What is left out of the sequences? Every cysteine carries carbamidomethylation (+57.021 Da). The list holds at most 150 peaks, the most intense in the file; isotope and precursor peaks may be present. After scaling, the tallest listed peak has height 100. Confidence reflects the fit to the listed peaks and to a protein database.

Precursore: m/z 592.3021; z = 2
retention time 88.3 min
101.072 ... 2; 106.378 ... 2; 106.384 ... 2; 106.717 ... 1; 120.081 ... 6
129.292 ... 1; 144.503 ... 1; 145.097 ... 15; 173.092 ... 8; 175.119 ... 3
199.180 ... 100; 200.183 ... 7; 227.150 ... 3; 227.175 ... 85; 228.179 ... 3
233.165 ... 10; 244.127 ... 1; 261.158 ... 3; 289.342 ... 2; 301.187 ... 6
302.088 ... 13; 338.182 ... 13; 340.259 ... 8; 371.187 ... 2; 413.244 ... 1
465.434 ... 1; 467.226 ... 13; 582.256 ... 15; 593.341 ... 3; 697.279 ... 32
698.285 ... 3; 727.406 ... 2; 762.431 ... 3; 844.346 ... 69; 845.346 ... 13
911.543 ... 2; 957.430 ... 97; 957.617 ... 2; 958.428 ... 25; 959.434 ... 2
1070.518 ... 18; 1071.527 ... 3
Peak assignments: [(175.12, "y(1) +R"), (338.18, "y(2) +Y"), (467.23, "y(3) +E"), (582.26, "y(4) +D"), (697.28, "y(5) +D"), (844.35, "y(6) +F"), (957.43, "y(7) +L"), (1070.52, "y(8) +L"), (227.18, "b(2) +IL"), (340.26, "b(3) +L"), (199.18, "a(2)"), (233.17, "internal LF-CO"), (261.16, "internal LF"), (120.08, "imm F"), (200.18, "a(2) M+1"), (228.18, "b(2) M+1"), (698.29, "y(5) M+1"), (845.35, "y(6) M+1"), (958.43, "y(7) M+1"), (959.43, "y(7) M+2"), (1071.53, "y(8) M+1")]
Assignment: ILLFDDEYR
Estimated confidence: very strong, 99%
Modified residues: none; Formula: C55H82N12O17; Taxon: Liquorilactobacillus hordei; Order not fixed by the main ion series: none

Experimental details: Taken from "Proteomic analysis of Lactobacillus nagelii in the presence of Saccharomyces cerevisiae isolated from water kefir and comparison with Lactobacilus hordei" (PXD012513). Sample details: organism: Liquorilactobacillus hordei; strain: TMW 1.1822; material: whole culture cells; treatment: none (single culture); time: 10 hour; medium: water kefir medium. Protease: trypsin. Mass spectrometer Q Exactive HF, fragmentation HCD.